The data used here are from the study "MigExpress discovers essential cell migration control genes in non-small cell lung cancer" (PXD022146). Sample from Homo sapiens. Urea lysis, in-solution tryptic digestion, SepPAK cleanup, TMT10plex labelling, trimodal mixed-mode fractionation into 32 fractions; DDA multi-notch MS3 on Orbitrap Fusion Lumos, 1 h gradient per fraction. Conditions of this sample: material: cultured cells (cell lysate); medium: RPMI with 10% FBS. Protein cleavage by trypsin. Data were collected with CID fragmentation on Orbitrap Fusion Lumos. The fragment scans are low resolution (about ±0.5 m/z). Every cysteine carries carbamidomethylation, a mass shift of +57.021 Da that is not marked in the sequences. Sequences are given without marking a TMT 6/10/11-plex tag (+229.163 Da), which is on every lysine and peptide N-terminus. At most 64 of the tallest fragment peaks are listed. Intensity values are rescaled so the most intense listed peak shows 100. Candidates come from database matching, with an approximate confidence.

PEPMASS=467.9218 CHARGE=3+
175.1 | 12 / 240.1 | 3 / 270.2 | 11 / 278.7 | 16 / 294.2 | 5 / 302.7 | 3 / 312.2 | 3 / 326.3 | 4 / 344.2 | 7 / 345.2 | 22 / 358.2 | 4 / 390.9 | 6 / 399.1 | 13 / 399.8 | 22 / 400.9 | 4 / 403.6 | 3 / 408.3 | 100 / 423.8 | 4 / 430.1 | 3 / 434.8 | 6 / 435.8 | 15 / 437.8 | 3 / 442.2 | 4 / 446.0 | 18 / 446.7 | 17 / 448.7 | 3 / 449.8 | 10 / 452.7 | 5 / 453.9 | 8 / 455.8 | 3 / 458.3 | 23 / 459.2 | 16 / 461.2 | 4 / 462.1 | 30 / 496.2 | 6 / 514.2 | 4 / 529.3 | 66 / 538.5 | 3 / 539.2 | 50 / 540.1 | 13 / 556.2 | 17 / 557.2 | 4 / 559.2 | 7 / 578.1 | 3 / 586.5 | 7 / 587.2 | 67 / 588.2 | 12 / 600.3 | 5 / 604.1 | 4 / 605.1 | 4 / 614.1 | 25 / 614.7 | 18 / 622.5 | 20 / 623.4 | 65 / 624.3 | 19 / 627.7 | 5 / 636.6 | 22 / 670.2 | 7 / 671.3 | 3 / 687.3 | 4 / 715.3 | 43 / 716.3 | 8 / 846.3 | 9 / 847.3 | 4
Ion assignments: 175.1 y1, 278.7 y4 2+, 344.2 y5 2+, 345.2 b1, 358.2 b4 2+, 408.3 y6 2+, 423.8 b5 2+, 442.2 y3-NH3, 458.3 b2, 459.2 y3, 462.1 precursor-H2O 3+, 529.3 y8 2+, 539.2 y4-NH3, 540.1 y4-NH3 isotope, 556.2 y4, 557.2 y4 isotope, 559.2 a3, 587.2 b3, 588.2 b3 isotope, 614.1 b8 2+, 687.3 y5, 715.3 b4, 716.3 b4 isotope, 846.3 b5, 847.3 b5 isotope
Top hit: DLEQMPQRR
Conf.: 99%
Chemical formula: C55[13C]4H101N18[15N]O18S; Calculated monoisotopic mass: 1400.7397 Da; Precursor error: +2.7 ppm; Intensity explained: 61%; Bond coverage: 7 of 8; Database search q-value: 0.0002; Protein's organism: Homo sapiens; Observed mass: 1400.744 Da